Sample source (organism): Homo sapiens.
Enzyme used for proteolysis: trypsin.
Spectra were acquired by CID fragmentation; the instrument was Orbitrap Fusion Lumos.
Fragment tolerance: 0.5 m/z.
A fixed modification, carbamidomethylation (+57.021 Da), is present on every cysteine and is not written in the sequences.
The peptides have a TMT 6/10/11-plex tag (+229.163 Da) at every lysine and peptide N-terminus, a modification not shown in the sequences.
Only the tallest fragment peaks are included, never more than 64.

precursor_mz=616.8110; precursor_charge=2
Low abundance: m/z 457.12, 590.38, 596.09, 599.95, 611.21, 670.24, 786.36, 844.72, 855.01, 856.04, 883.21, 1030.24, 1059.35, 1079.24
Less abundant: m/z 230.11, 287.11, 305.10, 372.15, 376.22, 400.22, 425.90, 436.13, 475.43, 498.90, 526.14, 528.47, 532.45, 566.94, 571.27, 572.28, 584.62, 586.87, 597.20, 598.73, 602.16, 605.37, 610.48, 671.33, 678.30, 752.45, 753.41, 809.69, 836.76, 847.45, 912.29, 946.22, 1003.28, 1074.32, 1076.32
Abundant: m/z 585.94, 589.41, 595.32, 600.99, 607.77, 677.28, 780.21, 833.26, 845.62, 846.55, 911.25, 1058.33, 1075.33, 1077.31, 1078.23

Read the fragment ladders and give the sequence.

Charge 2+ and m/z 616.8110 put the neutral mass of the precursor at 1231.607 Da.

b ladder, read from the N-terminal end, beginning with a proton (1.007):
b1 287.11: +286.10 = G with the terminal +229.16
b2 400.22: +113.11 = L/I
b3 457.12: +56.90 = G
b5 780.21: +323.09 = a mass that would fit C(+57.02) + Y, or H + W
b6 911.25: +131.04 = M
b7 1058.33: +147.08 = F
Last b ion to MH+ minus water: 156.27 = R

So far the sequence reads GLG[323.09 Da]MFR, with masses in place of the unread parts. L is written for L/I.

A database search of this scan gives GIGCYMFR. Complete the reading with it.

C(cam)Y weighs 323.094, for the gap of 323.09.
The whole peptide comes to 1231.604 Da, against 1231.607 measured.

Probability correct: 98%
Fragment annotation: b6 at 911.25, precursor-H2O++ at 607.77, b7 at 1058.33, b5 at 780.21, y6 at 833.26, b2 at 400.22, b6 isotope at 912.29, a2 at 372.15, y7 at 946.22, b1 at 287.11, b7 isotope at 1059.35, b3 at 457.12